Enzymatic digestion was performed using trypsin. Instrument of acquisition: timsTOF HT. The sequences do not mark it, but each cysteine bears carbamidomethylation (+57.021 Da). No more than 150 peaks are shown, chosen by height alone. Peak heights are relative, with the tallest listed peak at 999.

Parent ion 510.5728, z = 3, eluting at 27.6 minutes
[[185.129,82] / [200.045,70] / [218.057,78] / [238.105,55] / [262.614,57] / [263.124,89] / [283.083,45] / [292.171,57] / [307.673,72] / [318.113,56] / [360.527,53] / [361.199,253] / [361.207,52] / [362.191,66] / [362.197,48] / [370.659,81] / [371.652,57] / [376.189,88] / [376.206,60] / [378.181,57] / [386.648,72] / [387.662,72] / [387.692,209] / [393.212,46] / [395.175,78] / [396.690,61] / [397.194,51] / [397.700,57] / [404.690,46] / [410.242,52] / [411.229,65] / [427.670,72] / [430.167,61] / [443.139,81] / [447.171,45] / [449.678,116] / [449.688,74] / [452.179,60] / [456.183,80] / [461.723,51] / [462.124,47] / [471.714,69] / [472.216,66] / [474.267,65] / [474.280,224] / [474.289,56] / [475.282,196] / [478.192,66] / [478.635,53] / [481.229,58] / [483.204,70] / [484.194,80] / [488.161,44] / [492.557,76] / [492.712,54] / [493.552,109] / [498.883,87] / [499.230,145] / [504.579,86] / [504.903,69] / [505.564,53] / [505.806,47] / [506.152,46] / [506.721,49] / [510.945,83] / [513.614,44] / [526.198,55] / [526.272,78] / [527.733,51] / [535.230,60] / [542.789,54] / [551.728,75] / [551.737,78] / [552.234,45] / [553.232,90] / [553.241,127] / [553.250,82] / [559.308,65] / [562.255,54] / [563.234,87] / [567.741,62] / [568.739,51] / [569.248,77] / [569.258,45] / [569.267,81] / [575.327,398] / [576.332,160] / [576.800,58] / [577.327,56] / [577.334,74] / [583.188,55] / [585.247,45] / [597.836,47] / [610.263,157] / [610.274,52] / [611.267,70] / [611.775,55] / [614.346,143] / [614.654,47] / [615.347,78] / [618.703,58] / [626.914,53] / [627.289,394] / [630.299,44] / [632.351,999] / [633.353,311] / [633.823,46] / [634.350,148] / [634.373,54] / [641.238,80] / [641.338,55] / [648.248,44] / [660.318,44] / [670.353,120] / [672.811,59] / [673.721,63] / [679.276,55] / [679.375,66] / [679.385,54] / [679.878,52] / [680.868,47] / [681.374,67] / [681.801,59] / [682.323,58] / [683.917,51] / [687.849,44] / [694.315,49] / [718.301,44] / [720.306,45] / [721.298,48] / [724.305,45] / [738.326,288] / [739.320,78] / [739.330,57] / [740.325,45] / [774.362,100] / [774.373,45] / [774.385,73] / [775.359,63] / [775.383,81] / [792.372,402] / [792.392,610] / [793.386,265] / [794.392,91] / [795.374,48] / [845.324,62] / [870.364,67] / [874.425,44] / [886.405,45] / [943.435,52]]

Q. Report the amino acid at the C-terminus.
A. Arginine, R.

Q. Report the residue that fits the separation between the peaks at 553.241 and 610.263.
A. Spacing 57.022 -> glycine (G), residue mass 57.021.

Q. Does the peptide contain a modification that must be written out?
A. No modifications to list.

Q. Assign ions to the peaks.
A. 361.199 is y2 +WR; 474.280 is y3 +I; 575.327 is y4 +T; 632.351 is y5 +G; 792.372 is y6 +C; 396.690 is y6^2; 569.248 is y9^2 +CGQ; 292.171 is b2 +KY; 393.212 is b3 +T; 553.241 is b4 +C; 610.263 is b5 +G; 738.326 is b6 +Q; 449.678 is b7^2 +C; 478.192 is b8^2 +G; 585.247 is b10^2 +TI; 614.346 is y5-18; 307.673 is y5-18^2; 774.362 is y6-18; 387.692 is y6-18^2; 376.189 is b3-17; 535.230 is b4-18; 720.306 is b6-18; 721.298 is b6-17; 504.903 is prec-17^3; 397.194 is y6^2+i; 576.332 is y4+i; 577.334 is y4+2i; 611.267 is b5+i; 615.347 is y5-18+i; 633.353 is y5+i; 739.330 is b6+i; 775.359 is y6-18+i

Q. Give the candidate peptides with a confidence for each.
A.
- KYTCGQCGTIWR (confidence 99%)

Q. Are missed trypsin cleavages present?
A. Yes, 1: after K1.

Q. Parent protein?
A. Uncharacterized protein (NEF87_004098, A0ABY6HWA7), residues 46 to 57.